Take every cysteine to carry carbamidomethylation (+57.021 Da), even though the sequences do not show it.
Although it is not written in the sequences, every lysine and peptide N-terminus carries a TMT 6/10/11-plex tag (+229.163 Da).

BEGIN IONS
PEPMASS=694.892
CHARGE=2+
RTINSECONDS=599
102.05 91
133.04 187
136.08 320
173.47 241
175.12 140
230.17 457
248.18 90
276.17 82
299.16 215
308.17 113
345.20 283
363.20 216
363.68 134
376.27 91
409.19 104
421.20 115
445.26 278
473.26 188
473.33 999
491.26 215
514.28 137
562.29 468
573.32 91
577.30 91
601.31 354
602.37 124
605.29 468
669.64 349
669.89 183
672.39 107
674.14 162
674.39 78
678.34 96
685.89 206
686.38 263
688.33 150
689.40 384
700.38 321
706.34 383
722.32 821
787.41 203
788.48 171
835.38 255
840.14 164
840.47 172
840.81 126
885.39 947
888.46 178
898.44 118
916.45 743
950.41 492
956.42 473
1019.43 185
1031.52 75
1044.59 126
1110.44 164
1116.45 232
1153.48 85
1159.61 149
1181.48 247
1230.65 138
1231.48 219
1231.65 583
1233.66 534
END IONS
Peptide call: DQQVSEPK, firm
Monoisotopic mass: 1387.7713 Da; Share of listed intensity explained: 36%; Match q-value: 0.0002; Source protein: Uncharacterized protein (CTHT_0000880, G0RYX1); Protein positions: 85-92; Residues whose order the peaks leave open: none
Matched peaks: E immonium 102.05 | whole tag 230.17 | b1 345.20 | y1 376.27 | a2 445.26 | b2 473.26 | y2 473.33 | y7-NH3++ 514.28 | a3 573.32 | b3 601.31 | y3 602.37 | a4 672.39 | precursor-H2O++ 685.89 | precursor-NH3++ 686.38 | y4 689.40 | b4 700.38 | b5 787.41 | y5 788.48 | a6 888.46 | b6-H2O 898.44 | b6 916.45 | y7 1044.59

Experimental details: Taxonomy: Thermochaetoides thermophila. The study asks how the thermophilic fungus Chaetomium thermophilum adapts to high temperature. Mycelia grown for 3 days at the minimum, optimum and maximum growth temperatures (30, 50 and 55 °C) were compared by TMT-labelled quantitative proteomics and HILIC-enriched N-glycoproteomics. The sample: strain: CGMCC 3.17990; material: mycelium; medium: CCM medium; time: 3 days growth; temperature: 30, 50 and 55 °C mixed in one TMT set; fraction: 3. The digestion used trypsin. Mass spectrometer Q Exactive Plus, fragmentation HCD.